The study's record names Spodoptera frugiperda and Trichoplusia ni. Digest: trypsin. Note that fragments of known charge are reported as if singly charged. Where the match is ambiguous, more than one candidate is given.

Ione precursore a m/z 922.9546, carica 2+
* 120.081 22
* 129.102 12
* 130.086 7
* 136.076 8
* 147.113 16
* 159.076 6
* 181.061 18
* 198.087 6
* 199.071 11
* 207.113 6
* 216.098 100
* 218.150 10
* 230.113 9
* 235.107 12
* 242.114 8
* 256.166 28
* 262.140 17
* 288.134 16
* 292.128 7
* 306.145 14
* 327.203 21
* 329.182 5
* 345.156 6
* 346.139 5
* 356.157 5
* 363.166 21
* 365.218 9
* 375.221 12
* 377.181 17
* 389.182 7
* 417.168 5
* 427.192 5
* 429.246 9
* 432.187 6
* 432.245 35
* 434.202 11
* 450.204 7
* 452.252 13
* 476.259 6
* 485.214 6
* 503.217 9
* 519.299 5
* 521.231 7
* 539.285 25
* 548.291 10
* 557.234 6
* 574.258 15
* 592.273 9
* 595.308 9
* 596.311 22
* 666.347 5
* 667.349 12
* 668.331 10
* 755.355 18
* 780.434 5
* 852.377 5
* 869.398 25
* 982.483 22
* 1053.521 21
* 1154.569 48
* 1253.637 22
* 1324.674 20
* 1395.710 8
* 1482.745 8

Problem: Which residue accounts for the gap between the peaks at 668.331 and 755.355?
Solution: A residue mass of 87.032, that of serine (S), matches the observed gap of 87.024.

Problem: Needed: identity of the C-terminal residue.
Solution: It is lysine (K).

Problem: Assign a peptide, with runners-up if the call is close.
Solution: SQFSAAVTALNSESSFAK - 99%

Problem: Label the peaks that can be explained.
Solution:
| m/z | ion |
|---|---|
| 147.113 | y1 |
| 218.150 | y2 |
| 365.218 | y3 |
| 452.252 | y4 |
| 539.285 | y5 |
| 668.331 | y6 |
| 755.355 | y7 |
| 869.398 | y8 |
| 982.483 | y9 |
| 1053.521 | y10 |
| 1154.569 | y11 |
| 1253.637 | y12 |
| 1324.674 | y13 |
| 1395.710 | y14 |
| 1482.745 | y15 |
| 216.098 | b2 |
| 363.166 | b3 |
| 521.231 | b5 |
| 592.273 | b6 |
| 129.102 | y1-H2O |
| 130.086 | y1-NH3 |
| 852.377 | y8-NH3 |
| 198.087 | b2-H2O |
| 199.071 | b2-NH3 |
| 345.156 | b3-H2O |
| 346.139 | b3-NH3 |
| 432.187 | b4-H2O |
| 574.258 | b6-H2O |
| 159.076 | internal SA |
| 207.113 | internal FS-CO |
| 230.113 | internal SAA |
| 235.107 | internal FS |
| 288.134 | internal FSA-H2O |
| 306.145 | internal FSA |
| 329.182 | internal SAAV |
| 377.181 | internal FSAA |
| 434.202 | internal QFSA |
| 120.081 | imm(F) |

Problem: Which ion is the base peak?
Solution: The peak at m/z 216.098 is assigned to b2, which represents the first 2 residues (SQ), charge 1+.

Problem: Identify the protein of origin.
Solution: Citrate synthase (LOC118262833, A0A2H1VNY9, Spodoptera frugiperda), residues 168 to 185.

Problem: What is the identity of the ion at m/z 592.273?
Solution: Ion: b6. m/z: 592.273. Corresponds to the first 6 residues (SQFSAA), charge 1+.